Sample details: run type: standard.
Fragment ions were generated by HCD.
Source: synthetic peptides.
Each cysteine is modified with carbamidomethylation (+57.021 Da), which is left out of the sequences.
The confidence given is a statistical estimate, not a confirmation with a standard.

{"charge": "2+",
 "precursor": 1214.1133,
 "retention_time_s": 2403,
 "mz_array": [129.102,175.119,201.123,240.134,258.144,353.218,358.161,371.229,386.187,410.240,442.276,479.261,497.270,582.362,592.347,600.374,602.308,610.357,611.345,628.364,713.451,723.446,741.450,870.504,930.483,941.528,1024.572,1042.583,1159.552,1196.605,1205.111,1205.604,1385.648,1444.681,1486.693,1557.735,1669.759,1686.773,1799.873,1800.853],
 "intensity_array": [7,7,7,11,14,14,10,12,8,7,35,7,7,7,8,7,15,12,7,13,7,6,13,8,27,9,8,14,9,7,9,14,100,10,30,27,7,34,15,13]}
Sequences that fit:
1. EKGLSLIEATPENDNTLCPGLR (prob. 0.90)
2. EKLGSLIEATPENDNTLCPGLR (prob. 0.05)
Modifications: only the fixed ones | Molecular formula: C102H171N29O37S | Calculated mass: 2426.2111 Da | Matched intensity: 83% | Bonds covered: 11 of 21 | Precursor neutral mass: 2426.212 Da | Stretches of unproven order: E1-K2, G3-L6, P11-E12, N13-D14, N15-L17, P19-L21
Peak labels (first sequence): 175.119 [y_1], 442.276 [y_4], 602.308 [y_5], 930.483 [y_8], 1159.552 [y_10], 1385.648 [y_12], 1486.693 [y_13], 1557.735 [y_14], 1686.773 [y_15], 1799.873 [y_16], 258.144 [b_2], 628.364 [b_6], 741.450 [b_7], 941.528 [b_9], 1042.583 [b_10], 1669.759 [y_15-NH3], 240.134 [b_2-H2O], 410.240 [b_4-H2O], 497.270 [b_5-H2O], 610.357 [b_6-H2O], 611.345 [b_6-NH3], 723.446 [b_7-H2O], 1024.572 [b_10-H2O], 600.374 [a_6], 713.451 [a_7], 1205.111 [precursor-H2O^2], 1205.604 [precursor-NH3^2], 201.123 [int(LS)], 371.229 [int(GLSL)]